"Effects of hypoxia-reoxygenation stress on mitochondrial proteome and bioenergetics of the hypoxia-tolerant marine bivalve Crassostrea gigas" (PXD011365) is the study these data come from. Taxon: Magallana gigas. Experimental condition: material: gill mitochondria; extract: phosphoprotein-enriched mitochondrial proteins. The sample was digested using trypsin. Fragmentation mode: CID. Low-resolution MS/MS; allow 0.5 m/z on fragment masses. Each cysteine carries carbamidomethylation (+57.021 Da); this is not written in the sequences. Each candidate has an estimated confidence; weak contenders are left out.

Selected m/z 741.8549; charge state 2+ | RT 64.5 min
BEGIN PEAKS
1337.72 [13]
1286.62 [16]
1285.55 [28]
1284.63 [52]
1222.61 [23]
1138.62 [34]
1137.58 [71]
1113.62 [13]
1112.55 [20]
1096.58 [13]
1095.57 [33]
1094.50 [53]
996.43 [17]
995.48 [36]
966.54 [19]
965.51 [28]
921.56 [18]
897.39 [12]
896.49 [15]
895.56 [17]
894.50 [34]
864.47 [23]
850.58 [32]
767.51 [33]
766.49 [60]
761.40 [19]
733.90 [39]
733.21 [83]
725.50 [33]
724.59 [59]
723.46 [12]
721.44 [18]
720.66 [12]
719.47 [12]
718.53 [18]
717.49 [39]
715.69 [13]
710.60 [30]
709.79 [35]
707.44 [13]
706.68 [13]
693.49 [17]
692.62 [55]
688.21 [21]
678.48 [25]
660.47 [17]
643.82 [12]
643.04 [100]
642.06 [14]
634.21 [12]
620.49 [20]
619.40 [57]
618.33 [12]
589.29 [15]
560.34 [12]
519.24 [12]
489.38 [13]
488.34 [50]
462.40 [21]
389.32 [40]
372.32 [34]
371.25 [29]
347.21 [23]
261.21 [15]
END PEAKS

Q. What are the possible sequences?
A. VVGDM(ox)AQFMVQNK
Chance of being right: 99%

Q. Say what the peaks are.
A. y2 at 261.21; b4 at 371.25; y3 at 389.32; y4 at 488.34; y4 13C at 489.38; b6 at 589.29; y5 at 619.40; y5 13C at 620.49; y11 2+ at 643.04; y12 2+ at 692.62; b7 at 717.49; b7 13C at 718.53; precursor-H2O 2+ at 733.21; y6 at 766.49; y6 13C at 767.51; b8 at 864.47; y7 at 894.50; y7 13C at 895.56; y8 at 965.51; y8 13C at 966.54; b9 at 995.48; b9 13C at 996.43; b10 at 1094.50; b10 13C at 1095.57; y9 at 1112.55; y9 13C at 1113.62; b11 at 1222.61; y11 at 1284.63; y11 13C at 1285.55

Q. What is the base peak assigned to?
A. It is y11 2+ at m/z 643.04: the last 11 residues (GDMAQFMVQNK), charge 2+.

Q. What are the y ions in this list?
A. y2, y3, y4, y5, y6, y7, y8, y9, y11 and y12.

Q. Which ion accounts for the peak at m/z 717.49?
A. You are looking at b7 at m/z 717.49, which corresponds to the first 7 residues (VVGDMAQ), charge 1+.